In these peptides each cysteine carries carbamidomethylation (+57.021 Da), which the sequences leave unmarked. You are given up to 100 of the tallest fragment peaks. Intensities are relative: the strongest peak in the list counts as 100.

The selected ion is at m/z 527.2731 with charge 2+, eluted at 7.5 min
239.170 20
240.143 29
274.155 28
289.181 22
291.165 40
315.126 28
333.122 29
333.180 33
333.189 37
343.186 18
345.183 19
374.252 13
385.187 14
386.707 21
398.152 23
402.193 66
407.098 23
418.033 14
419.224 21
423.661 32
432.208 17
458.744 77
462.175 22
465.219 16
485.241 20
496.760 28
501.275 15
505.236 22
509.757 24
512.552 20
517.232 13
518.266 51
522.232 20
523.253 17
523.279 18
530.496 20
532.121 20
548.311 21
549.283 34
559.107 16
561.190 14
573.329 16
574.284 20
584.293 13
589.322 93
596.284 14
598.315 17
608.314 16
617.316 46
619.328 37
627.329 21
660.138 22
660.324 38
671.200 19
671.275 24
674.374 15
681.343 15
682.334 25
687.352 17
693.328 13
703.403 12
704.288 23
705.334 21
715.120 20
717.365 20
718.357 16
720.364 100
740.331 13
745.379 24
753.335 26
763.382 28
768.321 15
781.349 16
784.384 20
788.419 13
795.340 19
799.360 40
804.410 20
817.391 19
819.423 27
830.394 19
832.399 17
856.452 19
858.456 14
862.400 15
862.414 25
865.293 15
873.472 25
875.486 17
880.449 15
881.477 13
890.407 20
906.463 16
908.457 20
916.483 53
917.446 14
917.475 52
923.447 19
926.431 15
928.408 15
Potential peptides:
1) HPVMGIQSGK, 0.99
Elemental formula: C45H76N14O13S
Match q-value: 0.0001
Cleavage: one end was not made by the enzyme
Order not shown by the fragments: G5-I6, S8-K10
Peak labels: y3 = 291.165 | int PVMG = 385.187 | y4-NH3 = 402.193 | y4 = 419.224 | y9++ = 458.744 | b4 = 465.219 | p-H2O++ = 518.266 | y6 = 589.322 | b6-H2O = 617.316 | y7 = 720.364 | b7-H2O = 745.379 | b7 = 763.382 | y8 = 819.423 | b8-H2O = 832.399 | b9-NH3 = 890.407 | y9 = 916.483

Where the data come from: Sample details: organism: Macaca fascicularis; material: sperm. Digestion: trypsin. Which instrument? timsTOF Pro.